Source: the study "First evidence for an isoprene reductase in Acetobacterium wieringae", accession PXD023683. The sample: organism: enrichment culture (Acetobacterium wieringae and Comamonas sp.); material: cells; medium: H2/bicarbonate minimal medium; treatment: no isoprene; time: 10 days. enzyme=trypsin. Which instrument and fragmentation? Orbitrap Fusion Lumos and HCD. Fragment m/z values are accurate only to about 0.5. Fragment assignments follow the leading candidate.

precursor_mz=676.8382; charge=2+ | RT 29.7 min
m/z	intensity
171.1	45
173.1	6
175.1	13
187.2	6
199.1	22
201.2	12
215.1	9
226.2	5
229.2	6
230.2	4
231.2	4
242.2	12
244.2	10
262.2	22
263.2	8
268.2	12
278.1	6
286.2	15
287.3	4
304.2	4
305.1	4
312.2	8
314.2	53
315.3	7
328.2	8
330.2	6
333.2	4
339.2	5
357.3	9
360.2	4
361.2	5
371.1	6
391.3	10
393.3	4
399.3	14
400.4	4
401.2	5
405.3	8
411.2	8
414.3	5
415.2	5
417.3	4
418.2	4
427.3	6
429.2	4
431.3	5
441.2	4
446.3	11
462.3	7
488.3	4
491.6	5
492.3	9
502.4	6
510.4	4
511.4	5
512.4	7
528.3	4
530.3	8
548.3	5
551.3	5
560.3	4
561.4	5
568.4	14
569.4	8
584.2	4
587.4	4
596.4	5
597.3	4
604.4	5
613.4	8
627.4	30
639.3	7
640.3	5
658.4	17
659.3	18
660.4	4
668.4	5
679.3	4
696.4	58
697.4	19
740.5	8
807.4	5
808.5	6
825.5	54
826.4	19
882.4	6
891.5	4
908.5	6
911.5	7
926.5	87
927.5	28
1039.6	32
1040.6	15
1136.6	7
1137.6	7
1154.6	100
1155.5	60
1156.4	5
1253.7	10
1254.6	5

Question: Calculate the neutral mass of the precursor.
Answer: Result 1351.662 Da; calc: (m/z − 1.00728) × 2.

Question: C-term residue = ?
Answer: Arginine (R)

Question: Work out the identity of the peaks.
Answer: 175.1 y1 +R, 304.2 y2 +E, 405.3 y3 +T, 568.4 y4 +Y, 639.3 y5 +A, 696.4 y6 +G, 825.5 y7 +E, 926.5 y8 +T, 1039.6 y9 +L, 1154.6 y10 +D, 1253.7 y11 +V, 627.4 y11++, 199.1 b2 +VV, 314.2 b3 +D, 427.3 b4 +L, 528.3 b5 +T, 551.3 y4-NH3, 679.3 y6-NH3, 807.4 y7-H2O, 908.5 y8-H2O, 1136.6 y10-H2O, 510.4 b5-H2O, 171.1 a2, 399.3 a4, 286.2 a3 or y2-H2O, 697.4 y6 M+1, 826.4 y7 M+1, 927.5 y8 M+1, 1040.6 y9 M+1, 1155.5 y10 M+1, 1254.6 y11 M+1

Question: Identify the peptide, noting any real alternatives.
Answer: VVDLTEGAYTER, probability 99%

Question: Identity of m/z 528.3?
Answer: m/z: 528.3 | Ion: b5 | Description: the first 5 residues (VVDLT), charge 1+

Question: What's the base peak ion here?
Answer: The peak at m/z 1154.6 comes from y10, that is, the last 10 residues (DLTEGAYTER), charge 1+.

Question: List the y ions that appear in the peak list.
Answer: y1, y2, y3, y4, y5, y6, y7, y8, y9, y10 and y11.